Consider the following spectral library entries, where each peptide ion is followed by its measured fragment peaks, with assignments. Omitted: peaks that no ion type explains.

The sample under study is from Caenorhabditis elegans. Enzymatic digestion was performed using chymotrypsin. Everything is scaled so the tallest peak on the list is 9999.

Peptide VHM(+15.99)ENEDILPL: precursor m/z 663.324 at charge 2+
(211.1444 427) [y2-H2O]; (229.1546 9999) [y2]; (237.1346 620) [b2]; (285.1017 153) [internal HM(+15.99)]; (320.1714 284) [b3-CH4SO]; (342.2387 241) [y3]; (384.1705 380) [b3]; (391.1284 141) [internal M(+15.99)EN];
(436.1663 278) [b7(2+)]; (513.2131 317) [b4]; (563.2571 106) [b5-CH4SO]; (627.2543 302) [b5]; (692.2995 213) [b6-CH4SO]; (756.2978 491) [b6]; (807.3282 1075) [b7-CH4SO]; (853.3143 203) [b7-H2O];
(871.3246 2995) [b7]; (920.4102 1057) [b8-CH4SO]; (956.4131 615) [a8]; (967.3849 235) [b8-NH3]; (984.4079 1832) [b8]; (1033.4956 774) [b9-CH4SO]; (1069.4962 178) [a9]; (1097.4946 710) [b9]
Certainty: near certain, 99%

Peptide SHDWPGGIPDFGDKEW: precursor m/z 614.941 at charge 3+
(205.0973 3237) [y1]; (225.0984 4152) [b2]; (340.1256 6020) [b3]; (497.2197 3584) [y8(2+)]; (526.2067 4465) [b4]; (532.2060 3230) [internal PDFGD]; (577.2627 3379) [y4]; (634.2868 3066) [y5];
(737.3024 9999) [b7]; (781.3484 4724) [y6]; (896.3784 3257) [y7]; (993.4326 2934) [y8]
Certainty: near certain, 99%

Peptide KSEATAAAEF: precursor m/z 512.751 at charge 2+
(102.0549 1921) [immonium E]; (120.0810 6684) [immonium F]; (143.0817 521) [internal AA]; (166.0865 9999) [y1]; (173.0923 1157) [internal AT]; (201.0874 1615) [internal EA]; (216.1345 385) [b2]; (226.1189 389) [internal ATA-H2O];
(244.1296 463) [internal ATA]; (272.1246 408) [internal AAE]; (277.1189 5649) [y2-H2O]; (285.6483 481) [b6-H2O(2+)]; (295.1293 299) [y2]; (315.1672 950) [internal ATAA]; (317.1824 297) [a3]; (327.1672 576) [b3-H2O];
(330.1721 269) [b7(2+)]; (343.1620 373) [internal AAAE]; (345.1783 376) [b3]; (398.2042 494) [b4-H2O]; (399.1859 289) [b4-NH3]; (416.2151 788) [b4]; (499.2524 840) [b5-H2O]; (517.2627 620) [b5];
(560.3049 468) [a6]; (570.2902 1045) [b6-H2O]; (588.3000 2883) [b6]; (631.3427 547) [a7]; (641.3262 1405) [b7-H2O]; (659.3375 3938) [b7]; (702.3791 627) [a8]; (712.3634 1069) [b8-H2O];
(730.3743 3391) [b8]; (831.4236 281) [a9]; (841.4061 390) [b9-H2O]; (859.4169 1118) [b9]
Certainty: near certain, 99%

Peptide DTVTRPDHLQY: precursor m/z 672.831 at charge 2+
(136.0758 577) [immonium Y]; (182.0812 923) [y1]; (199.0716 370) [b2-H2O]; (217.0822 1051) [b2]; (242.1501 878) [internal LQ]; (292.1296 2464) [y2-H2O]; (298.1403 447) [b3-H2O]; (310.1404 550) [y2];
(452.7181 456) [b8-H2O(2+)]; (470.2377 436) [internal TRPD]; (573.2986 1179) [b5]; (664.3209 331) [precursor-NH3(2+)]; (670.3534 719) [b6]; (767.3688 416) [b7-H2O]; (785.3806 6381) [b7]; (894.4455 4362) [a8];
(904.4279 506) [b8-H2O]; (922.4392 9999) [b8]; (1007.5290 2268) [a9]; (1029.5140 474) [y8]; (1035.5238 2837) [b9]; (1163.5841 1230) [b10]
Certainty: near certain, 99%

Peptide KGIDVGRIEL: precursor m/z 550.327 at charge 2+
(132.1018 180) [y1]; (168.1131 328) [b2-H2O]; (169.0971 665) [b2-NH3]; (186.1237 847) [b2]; (215.1026 134) [internal DV]; (243.1341 640) [y2-H2O]; (271.2128 506) [a3]; (281.1972 476) [b3-H2O];
(286.1395 277) [internal GID]; (299.2079 882) [b3]; (313.1980 139) [internal VGR]; (355.2033 193) [b7-NH3(2+)]; (396.2243 254) [b4-H2O]; (414.2352 889) [b4]; (428.2254 135) [internal DVGR]; (456.2566 113) [internal GRIE];
(485.3095 157) [a5]; (513.3044 404) [b5]; (530.3301 124) [y4]; (541.3200 451) [precursor-H2O(2+)]; (587.3517 2232) [y5]; (686.4198 6122) [y6]; (709.3984 321) [b7-NH3]; (726.4231 778) [b7];
(783.4354 194) [y7-H2O]; (801.4461 5136) [y7]; (822.4802 196) [b8-NH3]; (914.5301 2130) [y8]; (940.5591 331) [a9]; (951.5267 341) [b9-NH3]; (953.5411 156) [y9-H2O]; (968.5529 989) [b9];
(971.5506 9999) [y9]
Certainty: near certain, 99%